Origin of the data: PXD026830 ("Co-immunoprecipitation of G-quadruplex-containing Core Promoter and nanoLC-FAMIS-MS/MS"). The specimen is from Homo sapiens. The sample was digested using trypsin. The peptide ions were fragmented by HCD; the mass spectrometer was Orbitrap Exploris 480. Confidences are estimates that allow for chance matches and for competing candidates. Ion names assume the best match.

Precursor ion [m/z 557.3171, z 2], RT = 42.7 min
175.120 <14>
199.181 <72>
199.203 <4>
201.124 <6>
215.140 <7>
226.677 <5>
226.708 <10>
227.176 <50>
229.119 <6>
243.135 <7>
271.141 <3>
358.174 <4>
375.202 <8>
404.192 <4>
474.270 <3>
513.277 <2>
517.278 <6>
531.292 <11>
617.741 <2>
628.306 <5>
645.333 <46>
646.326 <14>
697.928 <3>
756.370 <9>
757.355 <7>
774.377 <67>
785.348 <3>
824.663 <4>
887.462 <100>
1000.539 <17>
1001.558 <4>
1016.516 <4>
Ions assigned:
175.120 → y1
375.202 → y3
474.270 → y4
531.292 → y5
645.333 → y6
774.377 → y7
887.462 → y8
1000.539 → y9
227.176 → b2
358.174 → y3-NH3
513.277 → y5-H2O
628.306 → y6-NH3
756.370 → y7-H2O
757.355 → y7-NH3
199.181 → a2
215.140 → internal-IE-CO
243.135 → internal-IE
271.141 → internal-NGV
Putative peptide: ILIENGVAER (99%)
Calculated mass: 1112.6190 Da; Share of listed intensity explained: 85%; Bonds covered: 8 of 9; Organism: Homo sapiens; Observed mass: 1112.620 Da; Order taken from the database: A8-E9